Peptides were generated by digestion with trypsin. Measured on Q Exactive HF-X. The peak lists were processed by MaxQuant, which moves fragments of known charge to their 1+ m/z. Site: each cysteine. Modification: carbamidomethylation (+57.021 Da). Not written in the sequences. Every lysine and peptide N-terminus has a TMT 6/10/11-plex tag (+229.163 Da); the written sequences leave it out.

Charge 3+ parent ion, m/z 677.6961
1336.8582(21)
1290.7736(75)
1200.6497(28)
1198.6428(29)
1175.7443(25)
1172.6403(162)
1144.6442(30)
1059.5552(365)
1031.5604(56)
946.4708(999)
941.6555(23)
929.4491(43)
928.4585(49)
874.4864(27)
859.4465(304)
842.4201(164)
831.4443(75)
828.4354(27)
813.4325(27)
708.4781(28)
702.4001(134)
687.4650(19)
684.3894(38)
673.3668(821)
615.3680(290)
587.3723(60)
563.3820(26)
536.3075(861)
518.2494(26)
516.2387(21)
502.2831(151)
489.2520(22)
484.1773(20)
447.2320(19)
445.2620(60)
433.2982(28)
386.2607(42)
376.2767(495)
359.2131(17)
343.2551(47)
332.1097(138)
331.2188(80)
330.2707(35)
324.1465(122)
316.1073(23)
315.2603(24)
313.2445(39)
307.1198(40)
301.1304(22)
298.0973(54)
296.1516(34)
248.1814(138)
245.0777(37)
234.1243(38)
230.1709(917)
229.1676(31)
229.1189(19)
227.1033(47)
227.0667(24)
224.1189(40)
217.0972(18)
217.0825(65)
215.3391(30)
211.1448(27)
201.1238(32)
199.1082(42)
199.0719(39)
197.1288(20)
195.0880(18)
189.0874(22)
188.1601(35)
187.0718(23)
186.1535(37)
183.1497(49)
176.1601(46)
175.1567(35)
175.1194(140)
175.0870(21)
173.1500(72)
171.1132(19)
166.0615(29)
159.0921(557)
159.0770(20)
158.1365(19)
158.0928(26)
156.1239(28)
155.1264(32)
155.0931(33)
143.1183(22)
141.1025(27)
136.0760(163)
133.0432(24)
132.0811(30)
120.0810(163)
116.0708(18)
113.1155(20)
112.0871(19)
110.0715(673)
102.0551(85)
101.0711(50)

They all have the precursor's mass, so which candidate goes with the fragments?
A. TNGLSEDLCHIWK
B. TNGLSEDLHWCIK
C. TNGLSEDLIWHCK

C, i.e. TNGLSEDLIWHCK. How many b and y ions match? 10 for A, 10 for B and 14 for C.

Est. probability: 0.99
Ion assignments:
- 102.06: E immonium
- 110.07: H immonium
- 133.04: C(cam) immonium
- 143.12: internal-GL-CO
- 159.09: W immonium
- 171.11: internal-GL
- 189.09: internal-SE-CO
- 199.07: internal-SE-H2O
- 201.12: internal-LS
- 217.08: internal-SE
- 227.07: internal-ED-H2O
- 229.12: internal-DL
- 230.17: whole tag
- 245.08: internal-ED
- 296.15: internal-WH-CO
- 298.10: internal-HC
- 324.15: internal-WH
- 331.22: b1
- 332.11: internal-SED
- 376.28: y1
- 445.26: b2
- 484.18: internal-WHC
- 502.28: b3
- 536.31: y2
- 587.37: a4
- 615.37: b4
- 673.37: y3
- 684.39: b5-H2O
- 702.40: b5
- 813.43: b6-H2O
- 831.44: b6
- 842.42: y4-NH3
- 859.45: y4
- 928.46: b7-H2O
- 929.45: b7-NH3
- 946.47: b7
- 1031.56: a8
- 1059.56: b8
- 1144.64: a9
- 1172.64: b9
- 1200.65: y7